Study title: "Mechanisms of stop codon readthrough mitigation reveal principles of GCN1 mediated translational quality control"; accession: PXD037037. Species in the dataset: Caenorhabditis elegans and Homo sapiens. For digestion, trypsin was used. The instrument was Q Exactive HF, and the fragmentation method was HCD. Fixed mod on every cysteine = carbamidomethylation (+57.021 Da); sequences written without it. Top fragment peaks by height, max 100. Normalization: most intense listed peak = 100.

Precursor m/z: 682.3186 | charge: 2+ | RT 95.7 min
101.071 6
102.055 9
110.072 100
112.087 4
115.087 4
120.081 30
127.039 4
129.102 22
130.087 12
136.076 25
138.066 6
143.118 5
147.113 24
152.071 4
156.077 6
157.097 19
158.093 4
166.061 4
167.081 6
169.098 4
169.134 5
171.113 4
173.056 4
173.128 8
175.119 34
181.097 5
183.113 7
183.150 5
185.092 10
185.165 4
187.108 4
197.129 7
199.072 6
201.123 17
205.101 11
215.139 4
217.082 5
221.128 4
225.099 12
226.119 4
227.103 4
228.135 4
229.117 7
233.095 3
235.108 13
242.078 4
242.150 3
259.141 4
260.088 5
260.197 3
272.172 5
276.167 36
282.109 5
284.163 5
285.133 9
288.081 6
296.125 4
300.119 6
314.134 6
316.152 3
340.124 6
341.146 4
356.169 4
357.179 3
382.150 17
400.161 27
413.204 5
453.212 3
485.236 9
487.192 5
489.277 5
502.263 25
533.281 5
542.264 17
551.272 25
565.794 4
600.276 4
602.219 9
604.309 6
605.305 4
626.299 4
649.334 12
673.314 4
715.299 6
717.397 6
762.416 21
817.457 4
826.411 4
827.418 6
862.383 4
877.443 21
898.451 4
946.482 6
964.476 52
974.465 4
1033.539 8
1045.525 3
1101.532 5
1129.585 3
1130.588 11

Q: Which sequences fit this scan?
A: DFHSDLFPETR
Match confidence: confident

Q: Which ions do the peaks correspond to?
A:
| m/z | ion |
|---|---|
| 175.119 | y1 |
| 276.167 | y2 |
| 502.263 | y4 |
| 649.334 | y5 |
| 762.416 | y6 |
| 877.443 | y7 |
| 964.476 | y8 |
| 1101.532 | y9 |
| 551.272 | y9^2 |
| 400.161 | b3 |
| 487.192 | b4 |
| 602.219 | b5 |
| 715.299 | b6 |
| 862.383 | b7 |
| 158.093 | y1-17 |
| 259.141 | y2-17 |
| 485.236 | y4-17 |
| 542.264 | y9-18^2 |
| 382.150 | b3-18 |
| 235.108 | a2 |
| 673.314 | precursor-18^2 |
| 201.123 | int(DL-28) |
| 225.099 | int(HS) |
| 227.103 | int(PE) |
| 229.117 | int(DL) |
| 285.133 | int(FH) |
| 316.152 | int(SDL) |
| 340.124 | int(HSD) |
| 453.212 | int(HSDL) |
| 102.055 | Imm-E |
| 110.072 | Imm-H |
| 112.087 | Imm-R-17 |
| 120.081 | Imm-F |

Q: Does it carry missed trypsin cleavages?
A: No, none.

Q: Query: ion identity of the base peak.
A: The identity of the m/z 110.072 peak is Imm-H: the immonium ion of histidine.